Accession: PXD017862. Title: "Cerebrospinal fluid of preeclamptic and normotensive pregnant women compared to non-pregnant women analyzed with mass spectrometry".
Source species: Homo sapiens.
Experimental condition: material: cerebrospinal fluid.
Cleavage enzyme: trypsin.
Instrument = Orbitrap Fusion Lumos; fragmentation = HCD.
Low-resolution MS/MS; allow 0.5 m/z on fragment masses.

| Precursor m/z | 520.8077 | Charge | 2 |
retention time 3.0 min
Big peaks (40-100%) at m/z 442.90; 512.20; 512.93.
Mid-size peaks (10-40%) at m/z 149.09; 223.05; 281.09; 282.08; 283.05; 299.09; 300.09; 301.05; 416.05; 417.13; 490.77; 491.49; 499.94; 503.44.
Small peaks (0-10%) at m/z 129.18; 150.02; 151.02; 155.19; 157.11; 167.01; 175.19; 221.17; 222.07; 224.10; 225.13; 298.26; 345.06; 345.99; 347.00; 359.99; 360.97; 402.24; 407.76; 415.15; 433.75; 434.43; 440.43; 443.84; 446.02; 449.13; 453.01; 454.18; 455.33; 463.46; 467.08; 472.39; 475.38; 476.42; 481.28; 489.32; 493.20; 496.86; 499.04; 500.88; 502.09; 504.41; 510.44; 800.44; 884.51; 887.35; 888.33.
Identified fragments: 175.19 y1 +R; 884.51 y8; 442.90 y8++; 157.11 y1-H2O; 510.44 b5-H2O; 129.18 a1; 512.20 parent-H2O++
Candidate peptides:
1. RSGARLQPR (75%)